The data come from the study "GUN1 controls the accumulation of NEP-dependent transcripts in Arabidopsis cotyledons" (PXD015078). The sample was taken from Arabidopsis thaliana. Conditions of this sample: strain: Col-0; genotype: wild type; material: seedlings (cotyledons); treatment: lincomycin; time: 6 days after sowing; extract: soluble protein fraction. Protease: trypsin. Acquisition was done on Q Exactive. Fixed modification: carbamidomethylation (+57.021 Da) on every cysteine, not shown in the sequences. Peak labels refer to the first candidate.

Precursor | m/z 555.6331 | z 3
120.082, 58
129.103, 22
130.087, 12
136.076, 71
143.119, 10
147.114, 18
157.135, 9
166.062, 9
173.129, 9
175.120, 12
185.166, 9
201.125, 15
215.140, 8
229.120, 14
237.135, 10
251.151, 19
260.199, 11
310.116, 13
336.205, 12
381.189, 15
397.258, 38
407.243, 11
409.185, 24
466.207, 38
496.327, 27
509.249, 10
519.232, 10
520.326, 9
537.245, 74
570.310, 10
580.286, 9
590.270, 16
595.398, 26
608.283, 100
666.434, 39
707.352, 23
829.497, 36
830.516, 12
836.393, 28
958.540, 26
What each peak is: [(147.114, "y1 +K"), (260.199, "y2 +L"), (397.258, "y3 +H"), (496.327, "y4 +V"), (595.398, "y5 +V"), (666.434, "y6 +A"), (829.497, "y7 +Y"), (958.540, "y8 +E"), (166.062, "b1 +[+27.9949]-H"), (310.116, "b3 +SG"), (409.185, "b4 +V"), (466.207, "b5 +G"), (537.245, "b6 +A"), (608.283, "b7 +A"), (707.352, "b8 +V"), (836.393, "b9 +E"), (129.103, "y1-H2O"), (130.087, "y1-NH3"), (519.232, "b6-H2O"), (590.270, "b7-H2O"), (381.189, "a4"), (509.249, "a6"), (580.286, "a7"), (201.125, "VE-CO internal"), (229.120, "VE internal"), (237.135, "VH internal"), (251.151, "HL internal"), (336.205, "VVH internal"), (407.243, "AVVH internal"), (136.076, "Imm-Y")]
Peptide: [+27.9949]-HSGVGAAVEYAVVHLK (80%); or HS[+27.9949]GVGAAVEYAVVHLK (5%)
Localization is not certain.
Measured neutral mass: 1663.877 Da